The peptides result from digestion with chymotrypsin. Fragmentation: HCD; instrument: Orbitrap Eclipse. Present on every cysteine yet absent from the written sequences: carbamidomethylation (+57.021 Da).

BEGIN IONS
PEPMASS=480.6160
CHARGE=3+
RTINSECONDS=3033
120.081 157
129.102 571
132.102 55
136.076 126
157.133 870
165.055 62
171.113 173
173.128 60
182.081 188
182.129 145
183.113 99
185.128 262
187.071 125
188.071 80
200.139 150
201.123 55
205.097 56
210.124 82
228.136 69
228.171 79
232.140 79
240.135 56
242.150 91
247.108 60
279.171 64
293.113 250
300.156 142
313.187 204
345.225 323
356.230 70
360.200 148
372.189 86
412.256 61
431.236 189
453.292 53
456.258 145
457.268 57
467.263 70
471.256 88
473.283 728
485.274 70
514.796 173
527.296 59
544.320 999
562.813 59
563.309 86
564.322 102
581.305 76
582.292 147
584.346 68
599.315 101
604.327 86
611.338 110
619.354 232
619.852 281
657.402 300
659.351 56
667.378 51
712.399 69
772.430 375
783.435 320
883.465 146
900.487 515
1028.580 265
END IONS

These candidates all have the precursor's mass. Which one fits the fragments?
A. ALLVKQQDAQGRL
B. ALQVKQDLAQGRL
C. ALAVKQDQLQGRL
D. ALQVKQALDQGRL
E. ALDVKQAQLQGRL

B.

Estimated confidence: 99%
Annotation: 132.102 [y(1) +L] | 345.225 [y(3) +GR] | 473.283 [y(4) +Q] | 544.320 [y(5) +A] | 657.402 [y(6) +L] | 772.430 [y(7) +D] | 900.487 [y(8) +Q] | 1028.580 [y(9) +K] | 514.796 [y(9)^2] | 185.128 [b(2) +AL] | 313.187 [b(3) +Q] | 412.256 [b(4) +V] | 783.435 [b(7) +KQD] | 456.258 [y(4)-NH3] | 527.296 [y(5)-NH3] | 883.465 [y(8)-NH3] | 619.354 [y(11)-H2O^2] | 619.852 [y(11)-NH3^2] | 157.133 [a(2)] | 200.139 [internal QV-CO] | 228.136 [internal QV] | 228.171 [internal VK] | 242.150 [internal LQ] | 300.156 [internal DLA] | 356.230 [internal QVK] | 372.189 [internal KQD] | 471.256 [internal VKQD] | 485.274 [internal KQDL]